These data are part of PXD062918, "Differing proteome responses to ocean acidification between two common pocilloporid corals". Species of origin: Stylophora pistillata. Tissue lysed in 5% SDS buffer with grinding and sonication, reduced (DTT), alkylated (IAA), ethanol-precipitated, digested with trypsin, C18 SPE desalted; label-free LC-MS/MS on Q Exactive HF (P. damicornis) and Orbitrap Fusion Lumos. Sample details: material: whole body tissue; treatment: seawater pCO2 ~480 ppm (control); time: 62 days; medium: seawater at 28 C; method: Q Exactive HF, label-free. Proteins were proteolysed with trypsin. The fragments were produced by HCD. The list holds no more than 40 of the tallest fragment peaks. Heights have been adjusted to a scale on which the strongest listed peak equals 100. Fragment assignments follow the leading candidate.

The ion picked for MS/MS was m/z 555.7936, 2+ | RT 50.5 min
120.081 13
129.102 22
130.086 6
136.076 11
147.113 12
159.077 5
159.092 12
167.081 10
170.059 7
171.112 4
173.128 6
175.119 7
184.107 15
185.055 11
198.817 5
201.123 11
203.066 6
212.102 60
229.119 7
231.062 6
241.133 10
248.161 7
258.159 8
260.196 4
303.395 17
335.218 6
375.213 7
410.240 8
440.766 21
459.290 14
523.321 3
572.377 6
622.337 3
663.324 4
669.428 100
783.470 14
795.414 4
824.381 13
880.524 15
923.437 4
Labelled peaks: 147.11: y1 +K | 260.20: y2 +L | 459.29: y4 +AQ | 572.38: y5 +L | 669.43: y6 +P | 335.22: y6^2 | 783.47: y7 +N | 880.52: y8 +P | 440.77: y8^2 | 231.06: b2 +DD | 129.10: y1-H2O | 130.09: y1-NH3 | 203.07: a2 | 184.11: internal PN-CO | 212.10: internal PN | 410.24: internal PLAQ | 523.32: internal PLAQL
Proposed peptide: DDPNPLAQLK
Est. probability: 0.99
Molecular formula: C48H79N13O17; Theoretical neutral mass: 1109.5717 Da; Share of listed intensity explained: 63%; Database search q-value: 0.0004; Organism: Stylophora pistillata; Precursor neutral mass: 1109.573 Da